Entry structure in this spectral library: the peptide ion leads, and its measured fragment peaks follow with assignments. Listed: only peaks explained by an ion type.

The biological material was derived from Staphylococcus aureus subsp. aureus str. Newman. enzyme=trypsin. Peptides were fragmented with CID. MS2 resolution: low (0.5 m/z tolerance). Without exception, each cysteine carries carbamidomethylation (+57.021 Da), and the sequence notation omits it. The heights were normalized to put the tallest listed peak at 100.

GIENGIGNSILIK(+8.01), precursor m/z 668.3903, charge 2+
268.25 / 4 <y2>,
381.31 / 9 <y3>,
414.25 / 2 <b4>,
453.29 / 4 <b5-H2O>,
454.21 / 14 <b5-NH3>,
471.13 / 3 <b5>,
494.40 / 4 <y4>,
556.32 / 4 <a6>,
566.37 / 4 <b6-H2O>,
567.28 / 28 <b6-NH3>,
574.51 / 10 <y11-H2O++>,
581.38 / 8 <y5>,
583.27 / 17 <y11++>,
624.35 / 3 <b7-NH3>,
641.44 / 2 <b7>,
659.37 / 23 <prec-H2O++>,
695.62 / 7 <y6>,
735.55 / 3 <y7-NH3>,
738.42 / 2 <b8-NH3>,
752.53 / 100 <y7>,
753.51 / 2 <y7 13C>,
842.45 / 4 <b9>,
865.62 / 14 <y8>,
922.61 / 16 <y9>,
937.65 / 3 <b10-H2O>,
938.58 / 3 <b10-NH3>,
955.62 / 7 <b10>,
1019.62 / 2 <y10-NH3>,
1036.70 / 18 <y10>,
1050.63 / 3 <b11-H2O>,
1051.71 / 6 <b11-NH3>,
1068.58 / 8 <b11>,
1147.77 / 3 <y11-H2O>,
1148.76 / 4 <y11-NH3>,
1163.71 / 5 <b12-H2O>,
1164.73 / 10 <b12-NH3>,
1181.69 / 22 <b12>,
1182.76 / 1 <b12 13C>
Certainty: very strong

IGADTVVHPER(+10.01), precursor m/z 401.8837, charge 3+
171.20 / 3 <b2>,
185.20 / 2 <y1>,
357.40 / 7 <b4>,
411.28 / 3 <y3>,
481.72 / 11 <y8++>,
517.24 / 37 <y9++>,
545.78 / 100 <y10++>,
548.41 / 3 <y4>,
647.44 / 3 <y5>
Certainty: very strong

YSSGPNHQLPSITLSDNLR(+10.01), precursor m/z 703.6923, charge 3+
412.32 / 6 <y3>,
527.34 / 27 <y4>,
528.35 / 7 <y4 13C>,
563.21 / 70 <y10++>,
614.46 / 100 <y5>,
632.44 / 49 <b12-H2O++>,
641.41 / 34 <b12++>,
682.93 / 49 <b13-H2O++>,
691.95 / 71 <b13++>,
725.33 / 7 <b7-H2O>,
727.44 / 58 <y6>,
739.40 / 26 <b14-H2O++>,
748.38 / 28 <b14++>,
791.98 / 16 <b15++>,
828.49 / 89 <y7>,
857.96 / 18 <y15++>,
886.50 / 10 <y16++>,
930.13 / 28 <y17++>,
963.10 / 13 <b18++>,
984.46 / 68 <b9>,
985.58 / 7 <b9 13C>,
1028.68 / 8 <y9>,
1125.64 / 30 <y10>
Certainty: very strong

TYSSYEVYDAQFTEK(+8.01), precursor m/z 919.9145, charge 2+
385.26 / 6 <y3>,
421.29 / 2 <b4-H2O>,
532.36 / 13 <y4>,
584.34 / 3 <b5-H2O>,
660.45 / 12 <y5>,
713.37 / 12 <b6-H2O>,
731.42 / 17 <b6 or y6>,
788.02 / 3 <y13++>,
802.44 / 5 <a7>,
812.43 / 20 <b7-H2O>,
830.26 / 12 <b7>,
846.48 / 31 <y7>,
847.36 / 2 <y7 13C>,
975.53 / 9 <b8-H2O>,
991.58 / 5 <y8-H2O>,
992.67 / 2 <y8-H2O 13C>,
993.57 / 5 <b8>,
1009.57 / 100 <y8>,
1108.59 / 47 <y9>,
1109.49 / 3 <y9 13C>,
1161.64 / 3 <b10-H2O>,
1179.55 / 6 <b10>,
1237.72 / 36 <y10>,
1307.65 / 6 <b11>,
1400.76 / 14 <y11>,
1436.62 / 4 <b12-H2O>,
1454.72 / 7 <b12>,
1487.89 / 9 <y12>,
1555.84 / 3 <b13>,
1574.92 / 14 <y13>,
1684.90 / 5 <b14>
Certainty: very strong

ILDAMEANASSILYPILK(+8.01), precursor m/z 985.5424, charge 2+
478.33 / 92 <y4>,
641.40 / 93 <y5>,
673.43 / 14 <b6>,
744.20 / 26 <b7>,
754.55 / 55 <y6>,
867.63 / 25 <y7>,
912.50 / 14 <b9-NH3>,
929.34 / 46 <b9 or y17++>,
954.81 / 41 <y8>,
998.57 / 19 <b10-H2O>,
1041.69 / 92 <y9>,
1085.65 / 62 <b11-H2O>,
1086.65 / 35 <b11-H2O 13C>,
1103.40 / 19 <b11>,
1112.82 / 42 <y10>,
1198.71 / 30 <b12-H2O>,
1216.59 / 15 <b12>,
1226.85 / 41 <y11>,
1227.93 / 21 <y11 13C>,
1297.82 / 51 <y12>,
1311.81 / 22 <b13-H2O>,
1329.80 / 76 <b13>,
1426.85 / 40 <y13>,
1474.75 / 22 <b14-H2O>,
1475.78 / 29 <b14-NH3>,
1492.83 / 100 <b14>,
1816.07 / 14 <b17>
Certainty: very strong